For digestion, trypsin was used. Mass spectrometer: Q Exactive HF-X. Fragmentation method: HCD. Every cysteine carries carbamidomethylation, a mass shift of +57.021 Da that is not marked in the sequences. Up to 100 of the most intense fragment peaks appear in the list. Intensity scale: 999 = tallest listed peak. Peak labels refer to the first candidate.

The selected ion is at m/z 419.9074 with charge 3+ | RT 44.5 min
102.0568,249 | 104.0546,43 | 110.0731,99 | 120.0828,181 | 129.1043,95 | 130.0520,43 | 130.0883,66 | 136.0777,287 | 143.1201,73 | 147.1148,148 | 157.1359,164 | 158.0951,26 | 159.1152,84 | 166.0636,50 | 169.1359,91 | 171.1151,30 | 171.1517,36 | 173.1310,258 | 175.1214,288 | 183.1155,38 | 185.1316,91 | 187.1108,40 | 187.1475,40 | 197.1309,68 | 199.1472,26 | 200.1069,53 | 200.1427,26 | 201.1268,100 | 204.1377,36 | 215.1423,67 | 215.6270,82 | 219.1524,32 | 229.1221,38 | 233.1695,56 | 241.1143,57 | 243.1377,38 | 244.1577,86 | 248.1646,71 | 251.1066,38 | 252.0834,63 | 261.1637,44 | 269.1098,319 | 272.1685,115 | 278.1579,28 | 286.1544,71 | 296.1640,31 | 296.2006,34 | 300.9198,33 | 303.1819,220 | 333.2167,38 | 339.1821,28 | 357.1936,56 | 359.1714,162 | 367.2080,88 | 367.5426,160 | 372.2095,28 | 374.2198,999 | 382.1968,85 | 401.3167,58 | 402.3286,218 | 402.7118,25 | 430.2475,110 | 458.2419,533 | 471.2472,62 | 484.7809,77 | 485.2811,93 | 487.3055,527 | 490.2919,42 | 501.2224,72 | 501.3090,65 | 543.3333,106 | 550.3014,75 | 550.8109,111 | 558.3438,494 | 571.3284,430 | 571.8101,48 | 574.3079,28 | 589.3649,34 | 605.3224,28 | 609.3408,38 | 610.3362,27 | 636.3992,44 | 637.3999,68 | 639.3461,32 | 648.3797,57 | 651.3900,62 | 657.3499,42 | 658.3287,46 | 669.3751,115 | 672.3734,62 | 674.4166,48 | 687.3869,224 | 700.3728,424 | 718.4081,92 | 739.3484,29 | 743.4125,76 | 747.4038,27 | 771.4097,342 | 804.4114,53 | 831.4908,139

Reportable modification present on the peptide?
None.

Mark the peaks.
175.1214 is y1, 303.1819 is y2, 374.2198 is y3, 487.3055 is y4, 244.1577 is y4(2+), 558.3438 is y5, 687.3869 is y6, 359.1714 is b3, 458.2419 is b4, 571.3284 is b5, 700.3728 is b6, 771.4097 is b7, 158.0951 is y1-NH3, 286.1544 is y2-NH3, 357.1936 is y3-NH3, 669.3751 is y6-H2O, 430.2475 is a4, 543.3333 is a5, 672.3734 is a6, 743.4125 is a7, 157.1359 is int AL-CO, 185.1316 is int AL, 200.1069 is int AQ, 215.1423 is int LE-CO, 243.1377 is int LE, 102.0568 is imm E

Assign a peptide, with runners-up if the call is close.
SRDVLEALAQR (prob. 0.99)

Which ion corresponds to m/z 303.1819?
Ion: y2. m/z: 303.1819. Corresponds to the last 2 residues (QR), charge 1+.

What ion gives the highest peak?
It is y3 at m/z 374.2198: the last 3 residues (AQR), charge 1+.

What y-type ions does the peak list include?
y1, y2, y3, y4, y5 and y6.